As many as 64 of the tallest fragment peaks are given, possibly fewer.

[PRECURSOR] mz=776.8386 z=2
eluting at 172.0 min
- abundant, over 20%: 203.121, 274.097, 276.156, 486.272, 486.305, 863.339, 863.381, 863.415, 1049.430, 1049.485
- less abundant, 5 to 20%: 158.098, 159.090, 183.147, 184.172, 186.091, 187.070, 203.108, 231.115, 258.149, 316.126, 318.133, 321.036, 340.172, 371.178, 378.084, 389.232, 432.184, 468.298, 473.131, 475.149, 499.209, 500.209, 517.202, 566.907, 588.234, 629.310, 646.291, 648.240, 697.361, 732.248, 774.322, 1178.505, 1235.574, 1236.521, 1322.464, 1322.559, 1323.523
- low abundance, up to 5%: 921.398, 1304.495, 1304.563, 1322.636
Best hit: MVSGEWGC[Carbamidomethyl]C[Carbamidomethyl]PIEK, 99%
Mods: carbamidomethylation on C8 and carbamidomethylation on C9; Chemical formula: C65H101N17O21S3; Calculated mass: 1551.6520 Da; Precursor mass error: +6.8 ppm; Intensity explained: 51%; Cleavages seen: 7 of 12; Protein: Granulin L homeolog isoform X1 (grn.L, A0A1L8ES81); Location: 978-990; Neutral mass: 1551.663 Da
Peak identities:
159.090 → immonium W
187.070 → internal-GE
203.121 → a2+
231.115 → b2+
258.149 → y2-H2O+
276.156 → y2+
316.126 → internal-EW
371.178 → internal-C[Carbamidomethyl]PI
378.084 → internal-GC[Carbamidomethyl]C[Carbamidomethyl]
389.232 → y3+
432.184 → y7++
468.298 → y4-H2O+
475.149 → internal-GC[Carbamidomethyl]C[Carbamidomethyl]P
486.305 → y4+
629.310 → y5-NH3+
863.381 → y7+
1049.430 → y8+
1178.505 → y9+
1304.563 → y11-H2O+
1322.559 → y11+

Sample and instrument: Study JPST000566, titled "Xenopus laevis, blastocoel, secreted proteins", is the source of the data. Organism(s): Xenopus laevis. For digestion, trypsin was used.